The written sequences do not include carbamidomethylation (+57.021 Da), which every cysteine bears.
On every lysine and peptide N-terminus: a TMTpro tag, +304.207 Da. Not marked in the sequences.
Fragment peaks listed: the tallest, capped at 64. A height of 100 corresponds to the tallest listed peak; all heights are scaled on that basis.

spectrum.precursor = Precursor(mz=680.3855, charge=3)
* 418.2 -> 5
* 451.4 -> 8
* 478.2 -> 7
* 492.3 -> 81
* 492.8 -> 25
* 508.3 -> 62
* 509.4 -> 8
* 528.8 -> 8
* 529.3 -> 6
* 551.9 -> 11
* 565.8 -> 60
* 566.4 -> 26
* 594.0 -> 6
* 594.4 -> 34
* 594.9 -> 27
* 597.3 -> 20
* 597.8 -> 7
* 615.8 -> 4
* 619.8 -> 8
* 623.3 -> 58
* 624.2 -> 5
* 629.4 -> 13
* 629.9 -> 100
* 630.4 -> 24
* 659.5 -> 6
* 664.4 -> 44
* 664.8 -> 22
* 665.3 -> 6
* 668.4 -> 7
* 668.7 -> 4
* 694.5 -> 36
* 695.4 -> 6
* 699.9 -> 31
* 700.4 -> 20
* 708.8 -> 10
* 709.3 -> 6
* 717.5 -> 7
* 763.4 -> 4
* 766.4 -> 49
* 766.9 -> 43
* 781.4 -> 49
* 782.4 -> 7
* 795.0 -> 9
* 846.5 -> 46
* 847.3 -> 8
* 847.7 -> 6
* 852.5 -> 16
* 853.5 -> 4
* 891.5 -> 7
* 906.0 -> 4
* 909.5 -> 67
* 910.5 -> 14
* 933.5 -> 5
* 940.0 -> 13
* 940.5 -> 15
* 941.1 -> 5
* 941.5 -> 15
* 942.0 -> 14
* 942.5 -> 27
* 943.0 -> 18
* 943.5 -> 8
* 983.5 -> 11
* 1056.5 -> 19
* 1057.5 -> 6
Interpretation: IVSLEHFGASADGK
Probability correct: 0.99
Modifications: only the fixed ones; Calculated monoisotopic mass: 2038.1344 Da; Precursor mass error: +0.1 ppm; Share of listed intensity explained: 68%; Backbone bonds with an ion: 11 of 13; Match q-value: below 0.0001; Precursor neutral mass: 2038.135 Da; Order not shown by the fragments: V2-L4
Identified fragments: y1 = 451.4, y2 = 508.3, y3 = 623.3, y4 = 694.5, y5 = 781.4, y6 = 852.5, y7 = 909.5, y8 = 1056.5, y8(2+) = 528.8, y9(2+) = 597.3, b1 = 418.2, b4 = 717.5, b5 = 846.5, b6 = 983.5, b6(2+) = 492.3, b7(2+) = 565.8, b8(2+) = 594.4, b9(2+) = 629.9, b11(2+) = 708.8, b12(2+) = 766.4, b13(2+) = 795.0, y7-H2O = 891.5, b10-H2O(2+) = 664.4, b11-H2O(2+) = 699.9, y2 iso1 = 509.4, y3 iso1 = 624.2, y4 iso1 = 695.4, y5 iso1 = 782.4, y6 iso1 = 853.5, y7 iso1 = 910.5, y8 iso1 = 1057.5

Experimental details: Sample origin: Streptomyces formicae. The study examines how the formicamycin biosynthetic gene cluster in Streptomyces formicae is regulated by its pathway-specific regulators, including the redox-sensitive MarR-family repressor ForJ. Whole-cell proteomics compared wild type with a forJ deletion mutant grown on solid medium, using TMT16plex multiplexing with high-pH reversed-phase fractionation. Sample details: material: whole-cell biomass; medium: SFM agar; time: 5 days growth. Protease used: trypsin. Mass spectrometer: Orbitrap Eclipse. Fragmentation method: CID. Fragment masses are of low resolution, good to about 0.5 m/z.